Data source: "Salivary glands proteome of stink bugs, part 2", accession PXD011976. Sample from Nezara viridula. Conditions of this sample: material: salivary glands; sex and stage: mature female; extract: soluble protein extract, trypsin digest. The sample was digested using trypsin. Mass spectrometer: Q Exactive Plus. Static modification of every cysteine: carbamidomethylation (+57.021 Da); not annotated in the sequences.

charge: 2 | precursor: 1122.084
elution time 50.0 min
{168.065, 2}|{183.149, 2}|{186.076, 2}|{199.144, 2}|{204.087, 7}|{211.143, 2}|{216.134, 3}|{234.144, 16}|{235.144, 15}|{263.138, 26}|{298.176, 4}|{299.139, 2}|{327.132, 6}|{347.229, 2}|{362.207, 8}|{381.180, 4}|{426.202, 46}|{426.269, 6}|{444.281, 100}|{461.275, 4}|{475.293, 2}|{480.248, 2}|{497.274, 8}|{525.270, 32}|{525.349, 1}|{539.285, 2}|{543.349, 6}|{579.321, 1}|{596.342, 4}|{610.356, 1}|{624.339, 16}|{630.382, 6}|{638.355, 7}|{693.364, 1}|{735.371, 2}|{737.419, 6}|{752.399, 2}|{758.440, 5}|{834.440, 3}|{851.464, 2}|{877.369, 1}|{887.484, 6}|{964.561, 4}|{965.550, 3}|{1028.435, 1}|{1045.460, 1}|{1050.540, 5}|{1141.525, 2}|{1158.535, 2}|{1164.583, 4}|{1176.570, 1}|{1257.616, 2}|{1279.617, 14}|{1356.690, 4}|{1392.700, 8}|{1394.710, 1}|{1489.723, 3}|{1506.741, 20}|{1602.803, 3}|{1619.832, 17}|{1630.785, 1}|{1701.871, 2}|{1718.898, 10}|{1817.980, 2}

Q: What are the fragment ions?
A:
y2	234.144
y3	347.229
y4	444.281
y5	543.349
y6	630.382
y7	758.440
y8	887.484
y9	1050.540
y10	1164.583
y11	1279.617
y12	1392.700
y13	1506.741
y14	1619.832
y15	1718.898
b2	263.138
b3	426.202
b4	525.270
b5	624.339
b6	737.419
b7	851.464
b11	1356.690
y2-H2O	216.134
y4-H2O	426.269
y13-NH3	1489.723
y14-NH3	1602.803
y15-NH3	1701.871
b7-NH3	834.440
a2	235.144
a4	497.274
a5	596.342
PL-CO internal	183.149
VV internal	199.144
PL internal	211.143
PLS internal	298.176
YY-CO internal	299.139
YY internal	327.132
YVV internal	362.207
YVVI internal	475.293

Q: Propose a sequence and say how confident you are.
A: {"VYYVVINLDNYEQSVPLSK": "99%"}

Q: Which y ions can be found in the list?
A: y2, y3, y4, y5, y6, y7, y8, y9, y10, y11, y12, y13, y14 and y15.

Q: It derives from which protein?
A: alpha-glucosidase (NEZAVI_LOCUS11507, A0A9P0MRX4), residues 497 to 515.

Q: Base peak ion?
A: m/z 444.281 is labelled y4, which refers to the last 4 residues (PLSK), charge 1+.

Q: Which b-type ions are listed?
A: b2, b3, b4, b5, b6, b7 and b11.